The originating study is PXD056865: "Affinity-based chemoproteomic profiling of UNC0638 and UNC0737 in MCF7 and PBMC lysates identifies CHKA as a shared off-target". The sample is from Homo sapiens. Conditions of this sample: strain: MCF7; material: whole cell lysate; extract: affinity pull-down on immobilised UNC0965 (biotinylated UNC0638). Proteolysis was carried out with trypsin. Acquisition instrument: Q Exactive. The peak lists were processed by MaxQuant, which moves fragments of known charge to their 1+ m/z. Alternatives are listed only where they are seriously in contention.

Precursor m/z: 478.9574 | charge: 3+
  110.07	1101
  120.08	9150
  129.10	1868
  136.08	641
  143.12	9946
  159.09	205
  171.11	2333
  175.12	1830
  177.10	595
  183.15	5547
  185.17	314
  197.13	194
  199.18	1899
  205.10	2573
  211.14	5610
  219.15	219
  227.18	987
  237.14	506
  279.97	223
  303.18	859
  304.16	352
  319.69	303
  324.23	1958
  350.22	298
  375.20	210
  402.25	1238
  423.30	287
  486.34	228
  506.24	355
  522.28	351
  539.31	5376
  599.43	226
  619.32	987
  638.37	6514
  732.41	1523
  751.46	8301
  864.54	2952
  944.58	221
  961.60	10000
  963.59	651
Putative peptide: AVFGVPLIVHVQR
Assignment confidence: secure
Monoisotopic mass: 1433.8507 Da | Precursor error: -0.2 ppm | Cleavages seen: 10 of 12 | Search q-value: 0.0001 | Source protein: StAR-related lipid transfer protein 13 (STARD13, Q9Y3M8) | Organism: Homo sapiens | Stretches of unproven order: A1-V2, F3-G4
Peak labels: 110.07: imm(H), 120.08: imm(F), 143.12: a2, 171.11: b2, 175.12: y1, 177.10: int FG-28, 183.15: int PL-28, 197.13: int VP, 199.18: int LI-28, 205.10: int FG, 211.14: int PL, 227.18: int LI, 237.14: int VH, 303.18: y2, 304.16: int VFG, 319.69: y5^2+, 324.23: int PLI, 350.22: int IVH, 375.20: b4, 402.25: y3, 423.30: int VPLI, 522.28: y4-17, 539.31: y4, 638.37: y5, 751.46: y6, 864.54: y7, 944.58: y8-17, 961.60: y8